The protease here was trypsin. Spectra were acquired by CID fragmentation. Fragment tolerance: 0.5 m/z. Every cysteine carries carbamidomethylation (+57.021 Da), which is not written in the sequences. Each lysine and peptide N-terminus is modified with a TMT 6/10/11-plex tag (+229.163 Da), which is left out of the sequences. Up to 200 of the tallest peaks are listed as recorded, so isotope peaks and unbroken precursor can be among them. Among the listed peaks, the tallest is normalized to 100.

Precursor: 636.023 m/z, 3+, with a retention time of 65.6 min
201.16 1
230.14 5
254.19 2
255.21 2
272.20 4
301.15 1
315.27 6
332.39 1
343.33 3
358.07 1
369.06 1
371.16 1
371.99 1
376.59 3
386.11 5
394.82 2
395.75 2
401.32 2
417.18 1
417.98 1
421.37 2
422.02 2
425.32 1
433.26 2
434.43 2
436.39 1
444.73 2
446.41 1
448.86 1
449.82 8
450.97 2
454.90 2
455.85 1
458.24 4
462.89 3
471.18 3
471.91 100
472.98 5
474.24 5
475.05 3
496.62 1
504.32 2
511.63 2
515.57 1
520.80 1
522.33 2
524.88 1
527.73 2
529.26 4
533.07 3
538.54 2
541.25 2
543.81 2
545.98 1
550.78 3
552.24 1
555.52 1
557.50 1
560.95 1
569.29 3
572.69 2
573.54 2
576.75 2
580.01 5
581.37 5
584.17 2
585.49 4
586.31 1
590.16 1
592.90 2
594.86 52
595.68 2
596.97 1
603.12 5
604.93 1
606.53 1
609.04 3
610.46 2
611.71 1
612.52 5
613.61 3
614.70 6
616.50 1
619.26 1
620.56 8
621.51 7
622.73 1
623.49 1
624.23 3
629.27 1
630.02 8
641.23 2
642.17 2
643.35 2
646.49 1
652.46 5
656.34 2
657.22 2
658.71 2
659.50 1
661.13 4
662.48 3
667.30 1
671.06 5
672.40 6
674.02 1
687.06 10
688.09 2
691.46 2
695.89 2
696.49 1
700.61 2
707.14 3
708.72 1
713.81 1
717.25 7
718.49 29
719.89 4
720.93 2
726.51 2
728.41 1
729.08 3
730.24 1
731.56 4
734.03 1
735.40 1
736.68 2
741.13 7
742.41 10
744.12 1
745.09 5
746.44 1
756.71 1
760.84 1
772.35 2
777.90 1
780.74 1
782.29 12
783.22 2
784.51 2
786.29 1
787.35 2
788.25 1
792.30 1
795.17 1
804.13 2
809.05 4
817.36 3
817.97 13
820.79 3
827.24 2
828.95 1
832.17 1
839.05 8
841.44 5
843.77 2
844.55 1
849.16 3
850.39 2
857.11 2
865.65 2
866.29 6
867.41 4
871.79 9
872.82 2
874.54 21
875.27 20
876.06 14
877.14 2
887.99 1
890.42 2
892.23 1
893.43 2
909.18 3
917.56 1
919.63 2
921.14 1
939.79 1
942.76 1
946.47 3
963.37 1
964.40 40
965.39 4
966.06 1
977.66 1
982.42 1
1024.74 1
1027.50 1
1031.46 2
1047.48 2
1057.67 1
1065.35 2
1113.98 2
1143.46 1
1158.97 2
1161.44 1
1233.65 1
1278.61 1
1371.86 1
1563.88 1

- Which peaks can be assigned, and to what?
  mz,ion
272.20,y2
343.33,b1
471.91,y6^2
474.24,b2
529.26,y7^2
594.86,y8^2
630.02,parent-H2O^3
652.46,y9^2
718.49,b4
742.41,y4
782.29,y11^2
817.97,b10^2
841.44,y5
964.40,b6
965.39,b6 iso1
1065.35,b7

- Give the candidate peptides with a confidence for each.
  #1 LMEDMDTVIKPR [99%]

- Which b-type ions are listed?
  b1, b2, b4, b6, b7 and b10.

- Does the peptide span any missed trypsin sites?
  Zero.

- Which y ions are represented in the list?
  y2, y4, y5, y6, y7, y8, y9 and y11.

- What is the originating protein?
  Calmodulin-regulated spectrin-associated protein 2 (CAMSAP2, Q08AD1, Homo sapiens), residues 1244 to 1255; it is shared, with other genes numbering 1.